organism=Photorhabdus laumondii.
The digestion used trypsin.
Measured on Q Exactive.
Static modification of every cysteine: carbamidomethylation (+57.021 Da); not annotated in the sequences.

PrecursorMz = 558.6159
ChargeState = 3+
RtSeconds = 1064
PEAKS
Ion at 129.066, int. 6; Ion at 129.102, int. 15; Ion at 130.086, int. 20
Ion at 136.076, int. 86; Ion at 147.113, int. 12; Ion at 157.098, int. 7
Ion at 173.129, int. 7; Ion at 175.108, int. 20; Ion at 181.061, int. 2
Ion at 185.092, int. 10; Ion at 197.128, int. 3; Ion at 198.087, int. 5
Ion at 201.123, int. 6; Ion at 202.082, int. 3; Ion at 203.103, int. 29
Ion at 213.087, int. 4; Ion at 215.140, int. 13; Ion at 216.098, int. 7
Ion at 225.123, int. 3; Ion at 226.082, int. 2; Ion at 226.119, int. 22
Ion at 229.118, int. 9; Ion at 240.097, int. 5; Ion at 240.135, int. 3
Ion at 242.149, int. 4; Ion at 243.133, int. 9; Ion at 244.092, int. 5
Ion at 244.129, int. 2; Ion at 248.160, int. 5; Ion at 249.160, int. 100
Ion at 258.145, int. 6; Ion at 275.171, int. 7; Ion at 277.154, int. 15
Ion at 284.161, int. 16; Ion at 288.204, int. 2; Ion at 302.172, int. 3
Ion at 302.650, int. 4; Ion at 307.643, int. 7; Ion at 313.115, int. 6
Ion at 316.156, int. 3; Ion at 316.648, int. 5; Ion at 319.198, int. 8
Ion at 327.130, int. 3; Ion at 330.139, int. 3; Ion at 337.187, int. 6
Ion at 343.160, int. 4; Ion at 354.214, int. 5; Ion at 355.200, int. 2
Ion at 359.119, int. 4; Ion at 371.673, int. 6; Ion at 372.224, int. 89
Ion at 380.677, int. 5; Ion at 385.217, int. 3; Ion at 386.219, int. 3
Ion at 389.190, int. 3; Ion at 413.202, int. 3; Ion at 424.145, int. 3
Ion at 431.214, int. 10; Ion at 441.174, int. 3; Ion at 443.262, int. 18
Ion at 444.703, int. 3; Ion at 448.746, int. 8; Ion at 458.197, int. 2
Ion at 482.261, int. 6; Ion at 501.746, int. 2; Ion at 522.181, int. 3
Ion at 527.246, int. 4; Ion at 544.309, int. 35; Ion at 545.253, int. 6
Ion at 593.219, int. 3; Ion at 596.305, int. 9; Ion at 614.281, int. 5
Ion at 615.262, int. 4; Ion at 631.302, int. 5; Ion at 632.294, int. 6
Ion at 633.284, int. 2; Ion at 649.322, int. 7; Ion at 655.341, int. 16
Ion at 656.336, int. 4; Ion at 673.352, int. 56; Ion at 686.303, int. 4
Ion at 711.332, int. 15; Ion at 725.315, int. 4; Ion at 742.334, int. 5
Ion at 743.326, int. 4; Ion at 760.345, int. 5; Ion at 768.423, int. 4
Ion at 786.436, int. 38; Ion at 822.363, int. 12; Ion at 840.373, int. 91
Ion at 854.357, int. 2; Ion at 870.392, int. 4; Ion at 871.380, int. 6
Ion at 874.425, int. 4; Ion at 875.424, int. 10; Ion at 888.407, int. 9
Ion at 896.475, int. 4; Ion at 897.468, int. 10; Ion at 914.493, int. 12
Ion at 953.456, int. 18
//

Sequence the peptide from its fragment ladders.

Neutral mass 1672.826 Da (precursor m/z 558.6159, 3+).

y fragments, read from the C-terminus, starting with one water and one proton (19.018):
y1 147.113: +128.095 = K
y2 275.171: +128.058 = Q
y3 372.224: +97.053 = P
y4 443.262: +71.038 = A
y5 544.309: +101.047 = T
y6 673.352: +129.043 = E
y7 786.436: +113.084 = L/I
y8 914.493: +128.057 = Q
Subtract the last y ion from the whole peptide (MH+): 759.34 = an open gap

b ladder from the N-terminus, baseline proton = 1.007:
b2 203.103: +202.096 = maybe A + M, or T + T; order not shown
b3 302.172: +99.069 = V
b4 431.214: +129.042 = E
b5 545.253: +114.039 = N
b6 632.294: +87.041 = S
b7 760.345: +128.051 = Q
b8 888.407: +128.062 = Q

So far the sequence reads <gap 202.096>VENSQQLETAPQK, with masses in place of the unread parts. Leu and Ile weigh the same, so both are written L.

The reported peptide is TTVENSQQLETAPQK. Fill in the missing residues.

TT accounts for the 202.096 gap (calc. 202.095).
Whole peptide: calculated 1672.827 Da, measured 1672.826.

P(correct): 0.99
Peak assignments: y1 at 147.113; y2 at 275.171; y3 at 372.224; y4 at 443.262; y5 at 544.309; y6 at 673.352; y7 at 786.436; y8 at 914.493; b2 at 203.103; b3 at 302.172; b4 at 431.214; b5 at 545.253; b6 at 632.294; b7 at 760.345; b8 at 888.407; y1-18 at 129.102; y1-17 at 130.086; y2-17 at 258.145; y3-18 at 354.214; y3-17 at 355.200; y6-18 at 655.341; y7-18 at 768.423; y8-17 at 897.468; y8-18^2 at 448.746; b2-18 at 185.092; b3-18 at 284.161; b4-18 at 413.202; b5-18 at 527.246; b6-18 at 614.281; b6-17 at 615.262; b7-18 at 742.334; b7-17 at 743.326; b8-18 at 870.392; b8-17 at 871.380; a2 at 175.108; TV-28 internal at 173.129; SQ-18 internal at 198.087; TV internal at 201.123; NS internal at 202.082; LE-28 internal at 215.140; SQ internal at 216.098; LE-18 internal at 225.123; EN-18 internal at 226.082; PQ internal at 226.119; VE internal at 229.118; QL internal at 242.149; LE internal at 243.133; EN internal at 244.092; NSQ internal at 330.139; VEN internal at 343.160; NSQQ internal at 458.197; y6-18 13C at 656.336
Likely also present: YIEDNYATK (2+, m/z 558.76): y2 at 248.160; b2 at 277.154; y3 at 319.198; y4 at 482.261; y5 at 596.305; y6 at 711.332; y7 at 840.373; y8 at 953.456